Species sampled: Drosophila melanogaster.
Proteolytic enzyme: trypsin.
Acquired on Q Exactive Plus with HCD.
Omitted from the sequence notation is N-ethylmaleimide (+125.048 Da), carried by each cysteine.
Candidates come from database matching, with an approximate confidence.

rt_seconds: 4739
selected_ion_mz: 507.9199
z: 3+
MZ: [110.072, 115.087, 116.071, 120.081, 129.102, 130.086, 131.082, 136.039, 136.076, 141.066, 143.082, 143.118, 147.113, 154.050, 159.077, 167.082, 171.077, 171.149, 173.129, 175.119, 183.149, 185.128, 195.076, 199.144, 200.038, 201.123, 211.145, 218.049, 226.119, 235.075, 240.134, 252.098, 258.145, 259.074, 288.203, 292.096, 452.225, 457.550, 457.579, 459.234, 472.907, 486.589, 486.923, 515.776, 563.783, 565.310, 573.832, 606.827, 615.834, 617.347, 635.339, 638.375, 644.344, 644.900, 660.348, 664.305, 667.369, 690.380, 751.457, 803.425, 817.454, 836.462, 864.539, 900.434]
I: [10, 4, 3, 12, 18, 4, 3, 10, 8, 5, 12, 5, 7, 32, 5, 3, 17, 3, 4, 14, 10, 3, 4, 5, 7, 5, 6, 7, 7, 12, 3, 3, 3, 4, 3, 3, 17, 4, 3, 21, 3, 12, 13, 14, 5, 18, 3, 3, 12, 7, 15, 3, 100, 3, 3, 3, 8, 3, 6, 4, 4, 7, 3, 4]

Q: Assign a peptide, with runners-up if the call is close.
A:
1) SM[+15.9949]GTVIPRPN[+0.9840]GGYR (98%)

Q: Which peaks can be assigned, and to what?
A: 644.344 [y12²⁺]; 459.234 [y8²⁺]; 565.310 [y10²⁺]; 452.225 [y4]; 171.077 [b2-CH4SO]; 635.339 [y12-H2O²⁺]; 515.776 [y9²⁺]; 175.119 [y1]; 486.923 [precursor-CH4SO³⁺ M+1]; 235.075 [b2]; 615.834 [y11²⁺]; 486.589 [precursor-CH4SO³⁺]; 183.149 [int. IP-CO]; 136.076 [imm Y]; 211.145 [int. IP]; 201.123 [int. TV]; 141.066 [int. GT-H2O]; 159.077 [int. GT]; 900.434 [y8-NH3]; 173.129 [int. TV-CO]; 664.305 [y6]; 606.827 [y11-H2O²⁺]; 240.134 [int. GTV-H2O]; 258.145 [int. GTV]; 131.082 [int. GT-CO]; 292.096 [b3]

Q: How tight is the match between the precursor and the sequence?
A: The calculated m/z comes out at 507.9208, for an error of -1.8 ppm.

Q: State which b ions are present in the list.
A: b2 and b3.